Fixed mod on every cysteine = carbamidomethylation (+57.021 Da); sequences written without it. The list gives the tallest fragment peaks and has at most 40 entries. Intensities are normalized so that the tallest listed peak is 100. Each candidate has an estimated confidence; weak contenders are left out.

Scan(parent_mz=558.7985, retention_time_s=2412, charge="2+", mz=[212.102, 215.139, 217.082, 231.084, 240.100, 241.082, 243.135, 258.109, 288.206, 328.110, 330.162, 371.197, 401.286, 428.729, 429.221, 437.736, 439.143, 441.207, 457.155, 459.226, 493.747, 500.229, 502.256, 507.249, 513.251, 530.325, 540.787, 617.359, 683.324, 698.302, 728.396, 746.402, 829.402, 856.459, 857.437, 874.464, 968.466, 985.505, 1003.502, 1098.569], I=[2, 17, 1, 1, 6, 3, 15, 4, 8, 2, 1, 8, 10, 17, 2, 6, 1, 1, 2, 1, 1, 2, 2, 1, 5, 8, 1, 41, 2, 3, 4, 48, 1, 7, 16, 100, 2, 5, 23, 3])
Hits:
  LEQESELLR | almost certain, 99%
Monoisotopic mass: 1115.5823 Da | Precursor error: +0.2 ppm | Backbone bonds with an ion: 7 of 8 | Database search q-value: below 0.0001 | Neutral mass: 1115.582 Da | Residues whose order the peaks leave open: L8-R9
Fragment matches: {"874.464": "y7", "746.402": "y6", "617.359": "y5", "1003.502": "y8", "215.139": "a2", "428.729": "y7-H2O^2", "857.437": "y7-NH3", "243.135": "b2", "401.286": "y3", "371.197": "b3", "530.325": "y4", "288.206": "y2", "856.459": "y7-H2O", "437.736": "y7^2", "985.505": "y8-H2O", "728.396": "y6-H2O", "258.109": "int(EQ)", "698.302": "b6-H2O", "429.221": "y7-NH3^2", "502.256": "y8^2", "500.229": "b4", "829.402": "b7", "217.082": "int(ES)", "493.747": "y8-NH3^2"}

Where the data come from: Sample species: Oncorhynchus mykiss. Conditions of this sample: material: posterior intestinal mucosa; treatment: mock exposure (sterile tryptic soya broth); time: 3 days post exposure; extract: FASP tryptic digest. The protease here was trypsin. Instrument: TripleTOF 5600.